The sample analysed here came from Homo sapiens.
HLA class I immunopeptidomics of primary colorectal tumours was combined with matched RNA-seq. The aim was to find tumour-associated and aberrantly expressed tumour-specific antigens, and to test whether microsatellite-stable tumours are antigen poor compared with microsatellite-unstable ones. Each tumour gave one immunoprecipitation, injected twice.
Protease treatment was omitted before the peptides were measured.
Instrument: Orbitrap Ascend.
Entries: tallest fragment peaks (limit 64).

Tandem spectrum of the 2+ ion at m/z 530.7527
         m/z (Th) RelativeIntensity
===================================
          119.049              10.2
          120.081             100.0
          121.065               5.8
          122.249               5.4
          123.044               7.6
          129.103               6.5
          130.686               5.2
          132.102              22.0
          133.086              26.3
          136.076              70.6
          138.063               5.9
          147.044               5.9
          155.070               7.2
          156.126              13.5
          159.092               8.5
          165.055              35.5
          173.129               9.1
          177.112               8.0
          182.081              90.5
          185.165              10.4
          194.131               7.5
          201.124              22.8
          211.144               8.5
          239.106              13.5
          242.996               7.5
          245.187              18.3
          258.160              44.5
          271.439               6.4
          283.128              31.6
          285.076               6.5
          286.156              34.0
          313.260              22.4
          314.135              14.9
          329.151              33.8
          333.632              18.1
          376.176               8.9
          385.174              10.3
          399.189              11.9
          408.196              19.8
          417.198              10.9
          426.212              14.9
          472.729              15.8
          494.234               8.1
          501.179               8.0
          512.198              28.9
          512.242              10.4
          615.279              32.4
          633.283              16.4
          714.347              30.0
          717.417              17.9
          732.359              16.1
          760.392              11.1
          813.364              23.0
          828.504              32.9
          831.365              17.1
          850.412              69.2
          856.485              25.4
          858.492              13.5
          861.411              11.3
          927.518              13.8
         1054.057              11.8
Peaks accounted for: y1 (182.081); y2 (329.151); b3 (314.135); b4 (385.174); b7 (732.359); b6-H2O (615.279); b7-H2O (714.347); b8-H2O (861.411); imm(F) (120.081); imm(Y) (136.076)
ID: PTDAFTVFY (very strong)
Modifications: none
Chemical formula: C52H69N9O15
Share of listed intensity explained: 33%
Bonds covered: 4 of 8
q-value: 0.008
Protein: Aminoacylase-1 (ACY1, Q03154)
Location: 180-188
Species: Homo sapiens